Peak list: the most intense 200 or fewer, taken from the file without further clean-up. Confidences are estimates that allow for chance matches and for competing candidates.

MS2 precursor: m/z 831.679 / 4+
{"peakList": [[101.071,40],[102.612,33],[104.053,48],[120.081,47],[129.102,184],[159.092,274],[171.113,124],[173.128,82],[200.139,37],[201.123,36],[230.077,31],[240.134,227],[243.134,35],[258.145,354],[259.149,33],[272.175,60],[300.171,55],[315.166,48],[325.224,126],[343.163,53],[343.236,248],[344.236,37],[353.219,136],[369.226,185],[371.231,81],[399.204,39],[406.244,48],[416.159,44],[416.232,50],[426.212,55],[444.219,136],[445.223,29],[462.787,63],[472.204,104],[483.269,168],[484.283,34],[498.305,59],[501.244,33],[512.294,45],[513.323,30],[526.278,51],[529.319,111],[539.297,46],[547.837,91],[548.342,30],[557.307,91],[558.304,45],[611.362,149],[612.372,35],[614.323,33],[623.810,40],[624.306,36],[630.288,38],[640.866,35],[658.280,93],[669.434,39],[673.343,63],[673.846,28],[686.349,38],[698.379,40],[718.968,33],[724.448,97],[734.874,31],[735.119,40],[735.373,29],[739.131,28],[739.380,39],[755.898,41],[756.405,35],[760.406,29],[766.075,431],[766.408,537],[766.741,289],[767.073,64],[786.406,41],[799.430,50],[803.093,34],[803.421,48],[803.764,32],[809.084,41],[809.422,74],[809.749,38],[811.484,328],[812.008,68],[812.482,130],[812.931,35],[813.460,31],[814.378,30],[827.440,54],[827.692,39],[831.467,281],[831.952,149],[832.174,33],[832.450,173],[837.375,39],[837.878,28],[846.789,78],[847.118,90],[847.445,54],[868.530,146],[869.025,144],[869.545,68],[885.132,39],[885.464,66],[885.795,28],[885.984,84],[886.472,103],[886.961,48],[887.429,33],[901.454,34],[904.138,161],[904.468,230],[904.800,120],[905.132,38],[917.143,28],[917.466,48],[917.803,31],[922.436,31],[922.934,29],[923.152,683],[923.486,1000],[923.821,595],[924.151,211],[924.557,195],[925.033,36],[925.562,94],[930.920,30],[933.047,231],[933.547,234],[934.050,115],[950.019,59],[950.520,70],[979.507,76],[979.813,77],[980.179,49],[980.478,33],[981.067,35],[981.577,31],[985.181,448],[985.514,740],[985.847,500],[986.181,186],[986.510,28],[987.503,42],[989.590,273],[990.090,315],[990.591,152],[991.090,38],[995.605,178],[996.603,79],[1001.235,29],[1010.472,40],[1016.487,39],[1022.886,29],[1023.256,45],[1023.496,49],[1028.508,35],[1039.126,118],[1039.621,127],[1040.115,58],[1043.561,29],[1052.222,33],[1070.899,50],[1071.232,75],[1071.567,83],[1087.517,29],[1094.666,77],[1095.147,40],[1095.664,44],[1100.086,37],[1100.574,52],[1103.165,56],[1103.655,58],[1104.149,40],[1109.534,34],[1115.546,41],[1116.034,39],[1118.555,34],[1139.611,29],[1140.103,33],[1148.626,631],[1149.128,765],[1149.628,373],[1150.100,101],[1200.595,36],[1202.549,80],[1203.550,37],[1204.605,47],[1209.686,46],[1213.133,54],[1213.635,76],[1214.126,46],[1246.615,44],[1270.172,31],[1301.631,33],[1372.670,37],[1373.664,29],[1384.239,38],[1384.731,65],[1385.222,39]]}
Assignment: IGSLWGGDLEPGGWKFLDDADVALSLKNPPR
How sure: near certain, 99%
Runners-up: -
Molecular formula: C152H231N39O45 | Monoisotopic mass: 3322.6986 Da | Bond coverage: 26 of 30 | Species: Akkermansia muciniphila | Measured neutral mass: 3322.687 Da | Order taken from the database: G12-W14, F16-L17, P30-R31
Peaks accounted for:
m/z 272.175: y2
m/z 369.226: y3
m/z 483.269: y4
m/z 611.362: y5
m/z 724.448: y6
m/z 811.484: y7
m/z 406.244: y7++
m/z 924.557: y8
m/z 462.787: y8++
m/z 995.605: y9
m/z 498.305: y9++
m/z 1094.666: y10
m/z 547.837: y10++
m/z 1209.686: y11
m/z 640.866: y12++
m/z 698.379: y13++
m/z 755.898: y14++
m/z 885.984: y16++
m/z 950.019: y17++
m/z 1100.086: y20++
m/z 1148.626: y21++
m/z 766.075: y21+++
m/z 1213.133: y22++
m/z 809.084: y22+++
m/z 846.789: y23+++
m/z 885.132: y24+++
m/z 904.138: y25+++
m/z 923.152: y26+++
m/z 985.181: y27+++
m/z 1070.899: y30+++
m/z 171.113: b2
m/z 258.145: b3
m/z 371.231: b4
m/z 557.307: b5
m/z 614.323: b6
m/z 1028.508: b10
m/z 1115.546: b21++
m/z 1200.595: b23++
m/z 1139.611: y21-H2O++
m/z 1204.605: y22-NH3++
m/z 240.134: b3-H2O
m/z 353.219: b4-H2O
m/z 539.297: b5-H2O
m/z 529.319: a5
m/z 827.440: p-NH3++++
m/z 173.128: SL-CO internal
m/z 201.123: SL internal
m/z 230.077: GGD internal
m/z 243.134: LE internal
m/z 300.171: LW internal
m/z 343.163: GGDL internal
m/z 416.159: WGGD internal
m/z 526.278: PGGWK internal
m/z 673.343: PGGWKF internal
m/z 120.081: immonium F
m/z 159.092: immonium W
m/z 259.149: b3 isotope
m/z 548.342: y10++ isotope
m/z 756.405: y14++ isotope
m/z 766.408: y21+++ isotope
m/z 766.741: y21+++ 2nd isotope
m/z 767.073: y21+++ 3rd isotope
m/z 809.422: y22+++ isotope
m/z 809.749: y22+++ 2nd isotope
m/z 812.482: y7 isotope
m/z 827.692: p-NH3++++ isotope
m/z 847.118: y23+++ isotope
m/z 847.445: y23+++ 2nd isotope
m/z 885.464: y24+++ isotope
m/z 885.795: y24+++ 2nd isotope
m/z 904.468: y25+++ isotope
m/z 904.800: y25+++ 2nd isotope
m/z 905.132: y25+++ 3rd isotope
m/z 923.486: y26+++ isotope
m/z 923.821: y26+++ 2nd isotope
m/z 924.151: y26+++ 3rd isotope
m/z 925.562: y8 isotope
m/z 950.520: y17++ isotope
m/z 985.514: y27+++ isotope
m/z 985.847: y27+++ 2nd isotope
m/z 986.181: y27+++ 3rd isotope
m/z 996.603: y9 isotope
m/z 1071.232: y30+++ isotope
m/z 1071.567: y30+++ 2nd isotope
m/z 1095.664: y10 isotope
m/z 1140.103: y21-H2O++ isotope
m/z 1149.128: y21++ isotope
m/z 1149.628: y21++ 2nd isotope
m/z 1213.635: y22++ isotope
m/z 1214.126: y22++ 2nd isotope
Likely interfering peptide: AKTGAEQISTMQVLENGQVVLIRLEGITPVK (4+), giving b2 200.139, y3 343.236, b7 686.349, b8 799.430, b11 1118.555, b12 1246.615

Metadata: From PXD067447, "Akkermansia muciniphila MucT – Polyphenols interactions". Sampled organism(s): Akkermansia muciniphila ATCC BAA-835. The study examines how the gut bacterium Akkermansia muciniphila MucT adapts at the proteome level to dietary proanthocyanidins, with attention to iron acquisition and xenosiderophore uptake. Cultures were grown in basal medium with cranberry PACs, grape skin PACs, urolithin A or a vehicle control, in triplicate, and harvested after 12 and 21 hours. Sample conditions: strain: MucT (ATCC BAA-835); material: cells; medium: basal medium; treatment: vehicle control; time: 12 h. Cleavage enzyme: trypsin. Fragmentation was carried out by HCD, with Orbitrap Exploris 480 as the instrument.